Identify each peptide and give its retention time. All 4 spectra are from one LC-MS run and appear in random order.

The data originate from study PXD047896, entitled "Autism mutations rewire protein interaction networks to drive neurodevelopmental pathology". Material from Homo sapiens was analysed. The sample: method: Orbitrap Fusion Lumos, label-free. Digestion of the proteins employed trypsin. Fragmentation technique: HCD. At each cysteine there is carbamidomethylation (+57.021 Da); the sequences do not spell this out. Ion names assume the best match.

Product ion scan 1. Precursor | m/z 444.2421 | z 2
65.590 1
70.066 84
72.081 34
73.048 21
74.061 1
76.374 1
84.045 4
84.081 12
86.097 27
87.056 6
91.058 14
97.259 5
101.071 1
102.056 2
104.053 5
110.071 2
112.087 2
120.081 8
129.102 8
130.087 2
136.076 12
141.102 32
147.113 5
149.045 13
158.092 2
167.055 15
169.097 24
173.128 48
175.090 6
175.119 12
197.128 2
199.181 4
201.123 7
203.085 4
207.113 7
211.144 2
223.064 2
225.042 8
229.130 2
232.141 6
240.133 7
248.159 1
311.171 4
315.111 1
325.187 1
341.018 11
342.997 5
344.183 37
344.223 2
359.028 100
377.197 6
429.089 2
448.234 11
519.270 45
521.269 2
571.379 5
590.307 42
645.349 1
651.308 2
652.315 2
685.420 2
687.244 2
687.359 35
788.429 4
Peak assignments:
| m/z | ion |
|---|---|
| 70.066 | immonium P |
| 86.097 | immonium L/I |
| 104.053 | immonium M |
| 112.087 | immonium R-NH3 |
| 141.102 | int. PA-CO |
| 158.092 | y1-NH3+ |
| 169.097 | int. PA |
| 173.128 | a2+ |
| 175.090 | int. AM-CO |
| 175.119 | y1+ |
| 201.123 | b2+ |
| 203.085 | int. AM |
| 211.144 | int. LP |
| 229.130 | y2-NH3+ |
| 240.133 | int. PAA |
| 311.171 | int. PAAA |
| 344.183 | y7++ |
| 377.197 | y3+ |
| 448.234 | y4+ |
| 519.270 | y5+ |
| 590.307 | y6+ |
| 687.359 | y7+ |
Peptide call: SLPAAAMAR [99%]
Recorded at 22.2 min

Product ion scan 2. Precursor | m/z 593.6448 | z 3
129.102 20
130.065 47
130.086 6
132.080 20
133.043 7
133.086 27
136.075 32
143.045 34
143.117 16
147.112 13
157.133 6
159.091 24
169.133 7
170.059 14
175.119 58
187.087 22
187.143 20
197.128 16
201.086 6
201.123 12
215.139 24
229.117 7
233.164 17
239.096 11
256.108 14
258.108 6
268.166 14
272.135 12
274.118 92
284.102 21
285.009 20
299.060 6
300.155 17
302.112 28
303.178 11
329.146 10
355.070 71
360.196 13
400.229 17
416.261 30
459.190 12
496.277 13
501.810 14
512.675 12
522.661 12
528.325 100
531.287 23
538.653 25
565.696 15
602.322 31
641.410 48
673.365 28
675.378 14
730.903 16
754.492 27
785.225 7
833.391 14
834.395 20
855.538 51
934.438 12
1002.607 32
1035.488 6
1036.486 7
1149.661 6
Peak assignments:
| m/z | ion |
|---|---|
| 129.102 | y1-H2O+ |
| 130.086 | y1-NH3+ |
| 147.112 | y1+ |
| 159.091 | immonium W |
| 274.118 | a2+ |
| 284.102 | b2-H2O+ |
| 302.112 | b2+ |
| 329.146 | int. QEA |
| 501.810 | y8++ |
| 528.325 | y4+ |
| 641.410 | y5+ |
| 675.378 | y11++ |
| 730.903 | y12-NH3++ |
| 754.492 | y6+ |
| 855.538 | y7+ |
| 1002.607 | y8+ |
| 1149.661 | y9+ |
Peptide call: DWQEAFFTILPQRK [99%]
Recorded at 55.1 min

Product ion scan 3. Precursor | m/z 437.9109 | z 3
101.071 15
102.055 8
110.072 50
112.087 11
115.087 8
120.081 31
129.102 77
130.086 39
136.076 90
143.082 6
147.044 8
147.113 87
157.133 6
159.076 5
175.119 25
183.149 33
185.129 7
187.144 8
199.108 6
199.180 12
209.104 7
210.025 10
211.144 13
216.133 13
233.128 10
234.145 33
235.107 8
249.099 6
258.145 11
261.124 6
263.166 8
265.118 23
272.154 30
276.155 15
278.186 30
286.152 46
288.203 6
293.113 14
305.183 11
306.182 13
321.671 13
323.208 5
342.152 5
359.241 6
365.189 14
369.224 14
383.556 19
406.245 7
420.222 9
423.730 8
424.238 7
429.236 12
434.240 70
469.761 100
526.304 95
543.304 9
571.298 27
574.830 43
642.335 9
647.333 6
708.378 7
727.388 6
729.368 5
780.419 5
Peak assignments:
| m/z | ion |
|---|---|
| 102.055 | immonium E |
| 112.087 | immonium R-NH3 |
| 136.076 | immonium Y |
| 175.119 | y1+ |
| 233.128 | a2+ |
| 261.124 | b2+ |
| 263.166 | y4++ |
| 369.224 | y3+ |
| 383.556 | y11+++ |
| 434.240 | y8++ |
| 469.761 | y9++ |
| 526.304 | y10++ |
| 574.830 | y11++ |
| 708.378 | y6-NH3+ |
Peptide call: YPLAAAAERPPR [99%]
Recorded at 21.7 min

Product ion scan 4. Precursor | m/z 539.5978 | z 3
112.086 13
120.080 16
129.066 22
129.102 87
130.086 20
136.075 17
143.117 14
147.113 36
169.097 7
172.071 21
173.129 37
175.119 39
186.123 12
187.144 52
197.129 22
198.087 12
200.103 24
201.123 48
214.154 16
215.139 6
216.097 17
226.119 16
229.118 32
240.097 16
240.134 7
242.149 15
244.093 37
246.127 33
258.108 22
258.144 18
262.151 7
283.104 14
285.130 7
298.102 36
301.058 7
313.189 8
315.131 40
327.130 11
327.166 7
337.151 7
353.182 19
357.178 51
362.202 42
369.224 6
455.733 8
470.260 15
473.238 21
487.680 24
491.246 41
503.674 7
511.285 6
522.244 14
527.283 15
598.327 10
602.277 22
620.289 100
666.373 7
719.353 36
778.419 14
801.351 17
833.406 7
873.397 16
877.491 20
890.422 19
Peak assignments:
| m/z | ion |
|---|---|
| 129.066 | int. GA |
| 129.102 | y1-H2O+ |
| 130.086 | y1-NH3+ |
| 147.113 | y1+ |
| 172.071 | int. GN |
| 198.087 | int. SQ-H2O |
| 201.123 | a2+ |
| 214.154 | int. QL-CO |
| 216.097 | int. SQ |
| 229.118 | b2+ |
| 240.097 | int. EQ-H2O |
| 242.149 | int. QL |
| 246.127 | y4++ |
| 258.108 | int. EQ |
| 258.144 | y2-NH3+ |
| 315.131 | int. GAEG |
| 357.178 | b3+ |
| 362.202 | y3+ |
| 470.260 | b4+ |
| 473.238 | y4-H2O+ |
| 491.246 | y4+ |
| 527.283 | b5+ |
| 598.327 | b6+ |
| 602.277 | y5-H2O+ |
| 620.289 | y5+ |
| 719.353 | y6+ |
| 833.406 | y7+ |
| 873.397 | y8-NH3+ |
| 890.422 | y8+ |
Peptide call: VEQLGAEGNVEESQK [99%]
Recorded at 20.0 min